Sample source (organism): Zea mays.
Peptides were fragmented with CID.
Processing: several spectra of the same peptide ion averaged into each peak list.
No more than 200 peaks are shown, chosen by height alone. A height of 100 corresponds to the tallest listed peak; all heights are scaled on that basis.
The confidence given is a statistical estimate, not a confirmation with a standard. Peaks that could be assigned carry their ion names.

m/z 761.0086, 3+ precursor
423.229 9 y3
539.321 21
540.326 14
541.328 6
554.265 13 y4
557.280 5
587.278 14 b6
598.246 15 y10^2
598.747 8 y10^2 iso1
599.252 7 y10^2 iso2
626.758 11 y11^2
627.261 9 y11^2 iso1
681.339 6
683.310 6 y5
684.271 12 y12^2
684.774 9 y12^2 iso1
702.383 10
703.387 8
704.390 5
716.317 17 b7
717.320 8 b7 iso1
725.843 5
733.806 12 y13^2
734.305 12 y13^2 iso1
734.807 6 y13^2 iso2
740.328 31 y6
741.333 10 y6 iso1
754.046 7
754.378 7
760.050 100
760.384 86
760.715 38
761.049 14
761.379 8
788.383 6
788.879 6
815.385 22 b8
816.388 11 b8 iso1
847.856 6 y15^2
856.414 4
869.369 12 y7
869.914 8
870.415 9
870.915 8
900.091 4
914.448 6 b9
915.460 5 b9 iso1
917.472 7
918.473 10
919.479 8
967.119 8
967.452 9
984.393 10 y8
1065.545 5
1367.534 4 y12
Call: AMAAEIEVVDGPNDEGEMFTR (almost certain)
Molecular formula: C95H149N25O36S2 | Calculated mass: 2280.0038 Da